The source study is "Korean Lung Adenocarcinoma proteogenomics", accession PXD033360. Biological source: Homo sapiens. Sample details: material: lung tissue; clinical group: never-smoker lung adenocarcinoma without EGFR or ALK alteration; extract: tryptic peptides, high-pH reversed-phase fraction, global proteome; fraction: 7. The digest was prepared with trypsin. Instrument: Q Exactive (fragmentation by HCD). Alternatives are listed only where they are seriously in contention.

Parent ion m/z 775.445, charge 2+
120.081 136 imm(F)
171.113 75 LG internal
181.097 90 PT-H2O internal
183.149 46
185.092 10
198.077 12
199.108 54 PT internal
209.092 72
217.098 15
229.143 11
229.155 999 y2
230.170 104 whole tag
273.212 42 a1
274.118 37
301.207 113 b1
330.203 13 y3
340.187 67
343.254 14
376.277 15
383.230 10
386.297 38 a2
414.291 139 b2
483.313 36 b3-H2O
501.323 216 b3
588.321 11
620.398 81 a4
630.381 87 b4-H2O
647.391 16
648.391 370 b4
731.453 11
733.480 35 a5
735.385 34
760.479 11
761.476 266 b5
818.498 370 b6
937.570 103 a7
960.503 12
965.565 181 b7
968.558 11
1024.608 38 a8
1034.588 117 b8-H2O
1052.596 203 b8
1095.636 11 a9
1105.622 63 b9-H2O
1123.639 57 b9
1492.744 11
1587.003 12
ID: (tmt)-ALSFLGFSAPTPI, probability 99%
Modified residues: a TMT 6/10/11-plex tag on the N-terminus
Calculated monoisotopic mass: 1548.8755 Da
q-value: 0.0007
Neutral mass: 1548.875 Da